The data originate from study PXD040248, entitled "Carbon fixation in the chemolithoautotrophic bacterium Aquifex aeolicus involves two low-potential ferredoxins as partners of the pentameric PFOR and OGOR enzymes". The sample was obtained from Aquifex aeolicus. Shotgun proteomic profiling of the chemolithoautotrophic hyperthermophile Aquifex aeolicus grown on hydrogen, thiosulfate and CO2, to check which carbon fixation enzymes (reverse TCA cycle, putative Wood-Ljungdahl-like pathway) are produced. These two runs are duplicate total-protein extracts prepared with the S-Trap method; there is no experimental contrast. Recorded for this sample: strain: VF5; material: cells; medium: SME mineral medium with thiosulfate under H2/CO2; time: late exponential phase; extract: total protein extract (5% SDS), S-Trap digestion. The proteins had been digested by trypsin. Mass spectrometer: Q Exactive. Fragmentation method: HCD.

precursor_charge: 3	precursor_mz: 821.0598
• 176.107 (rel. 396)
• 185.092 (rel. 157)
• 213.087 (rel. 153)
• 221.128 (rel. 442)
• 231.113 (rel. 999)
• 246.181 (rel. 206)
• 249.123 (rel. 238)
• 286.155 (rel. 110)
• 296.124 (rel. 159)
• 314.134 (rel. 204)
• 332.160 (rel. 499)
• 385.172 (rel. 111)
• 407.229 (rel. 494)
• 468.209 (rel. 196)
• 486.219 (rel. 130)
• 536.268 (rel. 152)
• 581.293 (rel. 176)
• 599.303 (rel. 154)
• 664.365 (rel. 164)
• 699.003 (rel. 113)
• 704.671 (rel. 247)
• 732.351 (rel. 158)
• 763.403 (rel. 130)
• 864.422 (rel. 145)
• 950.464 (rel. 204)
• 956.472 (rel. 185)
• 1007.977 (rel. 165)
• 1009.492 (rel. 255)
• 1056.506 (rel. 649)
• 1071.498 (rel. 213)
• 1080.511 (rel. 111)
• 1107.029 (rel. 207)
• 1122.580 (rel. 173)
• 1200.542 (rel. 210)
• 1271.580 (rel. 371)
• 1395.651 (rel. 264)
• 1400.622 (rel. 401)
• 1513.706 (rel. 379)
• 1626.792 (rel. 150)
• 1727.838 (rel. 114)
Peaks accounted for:
internal PD-CO	185.092
internal PD	213.087
a2	221.128
b2-H2O	231.113
b2	249.123
internal TPD-H2O	296.124
internal TPD	314.134
b3-H2O	332.160
internal PDTA	385.172
y3	407.229
internal PDTAT	486.219
y4	536.268
internal PDTATL	599.303
y5	664.365
y18+++	704.671
y14++	864.422
y16++	950.464
y7	956.472
y17++	1007.977
y18++	1056.506
y8	1071.498
y19++	1107.029
y9	1200.542
y10	1271.580
y11	1400.622
y12	1513.706
y13	1626.792
y14	1727.838
Putative peptide: FTTPDTATLLEAEDYEKEPYK - 99%
Monoisotopic mass: 2460.1584 Da | Precursor error: -0.3 ppm | Explained intensity: 77% | Backbone bonds with an ion: 15 of 20 | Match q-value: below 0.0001 | Precursor neutral mass: 2460.158 Da | Residues the ladder does not order: F1-T2, T6-A7, Y15-E16, P19-K21